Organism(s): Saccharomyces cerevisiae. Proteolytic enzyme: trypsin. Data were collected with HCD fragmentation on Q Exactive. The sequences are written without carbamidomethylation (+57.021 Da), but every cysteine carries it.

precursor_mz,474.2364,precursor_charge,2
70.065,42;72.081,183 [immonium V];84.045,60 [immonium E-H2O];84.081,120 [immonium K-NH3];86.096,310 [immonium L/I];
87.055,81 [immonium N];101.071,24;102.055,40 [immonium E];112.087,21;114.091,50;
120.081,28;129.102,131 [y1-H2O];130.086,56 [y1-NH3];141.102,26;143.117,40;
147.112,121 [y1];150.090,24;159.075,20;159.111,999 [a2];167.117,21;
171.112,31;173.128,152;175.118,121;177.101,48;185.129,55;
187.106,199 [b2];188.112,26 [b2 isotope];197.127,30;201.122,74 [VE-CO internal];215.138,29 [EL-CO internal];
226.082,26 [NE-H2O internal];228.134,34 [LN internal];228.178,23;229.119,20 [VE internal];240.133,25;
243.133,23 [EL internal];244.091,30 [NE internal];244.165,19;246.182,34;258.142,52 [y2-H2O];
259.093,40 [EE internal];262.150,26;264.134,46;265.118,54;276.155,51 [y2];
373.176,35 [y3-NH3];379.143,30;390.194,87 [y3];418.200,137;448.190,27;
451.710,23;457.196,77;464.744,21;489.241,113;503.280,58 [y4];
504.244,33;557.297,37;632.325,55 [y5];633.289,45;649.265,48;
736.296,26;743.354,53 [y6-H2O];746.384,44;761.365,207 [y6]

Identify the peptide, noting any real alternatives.
SVEELNEK
Confidence in the match: 99%

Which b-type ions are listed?
b2.

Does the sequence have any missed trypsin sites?
Zero missed sites.